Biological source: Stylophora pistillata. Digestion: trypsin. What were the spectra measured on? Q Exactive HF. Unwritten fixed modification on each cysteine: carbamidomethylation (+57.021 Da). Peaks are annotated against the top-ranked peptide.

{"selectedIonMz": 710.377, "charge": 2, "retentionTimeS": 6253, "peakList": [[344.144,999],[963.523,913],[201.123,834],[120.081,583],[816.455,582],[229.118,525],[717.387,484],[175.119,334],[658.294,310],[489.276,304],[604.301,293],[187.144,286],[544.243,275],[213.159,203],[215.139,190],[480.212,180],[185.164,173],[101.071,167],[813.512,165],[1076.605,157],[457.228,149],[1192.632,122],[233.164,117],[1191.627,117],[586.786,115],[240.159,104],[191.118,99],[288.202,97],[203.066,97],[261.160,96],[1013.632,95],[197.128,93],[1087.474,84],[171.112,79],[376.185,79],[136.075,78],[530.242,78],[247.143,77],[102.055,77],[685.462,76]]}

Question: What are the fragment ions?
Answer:
b(3) 344.144
y(8) 963.523
a(2) 201.123
imm(F) 120.081
b(7) 816.455
b(2) 229.118
y(6) 717.387
y(1) 175.119
y(4) 489.276
b(5) 604.301
VL internal 213.159
VL-CO internal 185.164
y(9) 1076.605
b(4) 457.228
y(10) iso1 1192.632
IF-CO internal 233.164
y(10) 1191.627
y(2) 288.202
IF internal 261.160
DIF internal 376.185
FV internal 247.143

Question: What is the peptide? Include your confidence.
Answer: DLDIFVLDNSLR
ID confidence: secure

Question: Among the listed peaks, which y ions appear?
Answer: y1, y2, y4, y6, y8, y9 and y10.